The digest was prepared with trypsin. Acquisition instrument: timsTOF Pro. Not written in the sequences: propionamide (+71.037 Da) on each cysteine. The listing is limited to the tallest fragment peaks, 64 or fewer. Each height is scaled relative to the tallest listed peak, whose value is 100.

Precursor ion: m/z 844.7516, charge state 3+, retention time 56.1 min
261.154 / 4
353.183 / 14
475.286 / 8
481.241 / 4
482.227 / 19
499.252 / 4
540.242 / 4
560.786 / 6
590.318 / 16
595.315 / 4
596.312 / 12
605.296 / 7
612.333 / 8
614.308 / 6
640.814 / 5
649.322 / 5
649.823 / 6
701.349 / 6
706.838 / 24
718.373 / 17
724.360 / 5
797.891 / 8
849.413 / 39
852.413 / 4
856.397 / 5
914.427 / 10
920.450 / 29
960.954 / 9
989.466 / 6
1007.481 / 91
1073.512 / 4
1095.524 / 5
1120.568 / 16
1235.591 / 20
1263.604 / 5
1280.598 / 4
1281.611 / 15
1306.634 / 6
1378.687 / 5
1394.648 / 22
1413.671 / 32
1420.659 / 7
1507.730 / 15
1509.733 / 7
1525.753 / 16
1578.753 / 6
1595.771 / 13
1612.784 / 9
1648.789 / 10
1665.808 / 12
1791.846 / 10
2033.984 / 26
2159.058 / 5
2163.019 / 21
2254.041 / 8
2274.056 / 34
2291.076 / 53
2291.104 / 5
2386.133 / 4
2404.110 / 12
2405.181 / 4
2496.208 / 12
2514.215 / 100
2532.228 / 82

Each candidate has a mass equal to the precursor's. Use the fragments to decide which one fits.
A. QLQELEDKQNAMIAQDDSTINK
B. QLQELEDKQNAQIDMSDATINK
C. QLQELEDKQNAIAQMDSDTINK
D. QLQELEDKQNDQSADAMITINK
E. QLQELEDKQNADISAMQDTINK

Option E.

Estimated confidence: very strong, 99%
Matched peaks: {"y2": 261.154, "b3-NH3": 353.183, "y4": 475.286, "b4-H2O": 481.241, "b4-NH3": 482.227, "b4": 499.252, "y10++": 560.786, "y5": 590.318, "b5-NH3": 595.315, "b10-NH3++": 605.296, "b5": 612.333, "b11-NH3++": 640.814, "b11++": 649.322, "b11++ isotope": 649.823, "y6-NH3": 701.349, "b12++": 706.838, "y6": 718.373, "b6-NH3": 724.360, "b14-H2O++": 797.891, "y7": 849.413, "b7": 856.397, "y8": 920.450, "y17++": 960.954, "y9-H2O": 989.466, "y9": 1007.481, "y19-NH3++": 1073.512, "b9-NH3": 1095.524, "y10": 1120.568, "y11": 1235.591, "b11-NH3": 1280.598, "y12": 1306.634, "b12-H2O": 1394.648, "y13": 1420.659, "b13-H2O": 1507.730, "b13": 1525.753, "b14-NH3": 1595.771, "b14": 1612.784, "b15-H2O": 1665.808, "y16": 1791.846, "y18": 2033.984, "y19": 2163.019, "b20-H2O": 2254.041, "y20-NH3": 2274.056, "y20": 2291.076, "b21": 2386.133, "p": 2532.228}